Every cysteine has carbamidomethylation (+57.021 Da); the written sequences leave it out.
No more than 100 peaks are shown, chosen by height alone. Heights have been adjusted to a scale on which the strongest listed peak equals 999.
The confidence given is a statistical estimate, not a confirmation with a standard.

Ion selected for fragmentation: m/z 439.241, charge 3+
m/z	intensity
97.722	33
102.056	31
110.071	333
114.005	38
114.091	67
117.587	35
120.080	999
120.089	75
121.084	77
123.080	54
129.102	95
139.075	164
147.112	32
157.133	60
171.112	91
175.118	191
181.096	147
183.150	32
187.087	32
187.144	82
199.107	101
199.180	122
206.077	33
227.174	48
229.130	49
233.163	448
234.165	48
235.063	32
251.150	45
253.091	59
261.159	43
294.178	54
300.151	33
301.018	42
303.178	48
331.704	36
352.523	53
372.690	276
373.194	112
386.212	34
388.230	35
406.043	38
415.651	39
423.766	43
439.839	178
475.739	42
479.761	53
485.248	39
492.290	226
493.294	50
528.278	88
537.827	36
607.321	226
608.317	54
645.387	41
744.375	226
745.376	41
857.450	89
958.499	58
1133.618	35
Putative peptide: FIPTLHDFVAR
Assignment confidence: very strong, 99%
Mods: none; Calculated mass: 1314.7085 Da; Matched intensity: 69%; Bonds covered: 7 of 10; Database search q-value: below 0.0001; From protein: Putative Amidohydrolase (NITMOv2_1071, A0A0K2GA91); Observed mass: 1314.701 Da
Explained peaks: 110.071 [imm(H)], 120.080 [imm(F)], 121.084 [imm(F) M+1], 171.112 [int VA], 175.118 [y1], 181.096 [int PT-H2O], 199.107 [int PT], 229.130 [y2-NH3], 233.163 [a2], 234.165 [a2 M+1], 251.150 [int LH], 253.091 [int HD], 261.159 [b2], 352.523 [y9 3+], 372.690 [y6 2+], 373.194 [y6 2+ M+1], 479.761 [y8 2+], 492.290 [y4], 493.294 [y4 M+1], 528.278 [y9 2+], 607.321 [y5], 744.375 [y6], 745.376 [y6 M+1], 857.450 [y7], 958.499 [y8]

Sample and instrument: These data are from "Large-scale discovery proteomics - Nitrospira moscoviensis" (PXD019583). The sample was taken from Nitrospira moscoviensis. The sample: run type: fraction series; strain: M-1; genome: NZ_CP011801.1; material: cells; medium: NOB mineral salts medium with nitrite; setting: membrane bioreactor, steady state; extract: soluble protein fraction, high pH reversed-phase fractionated; fraction: high pH fraction 8. Cleavage enzyme: trypsin. MS used: Q Exactive.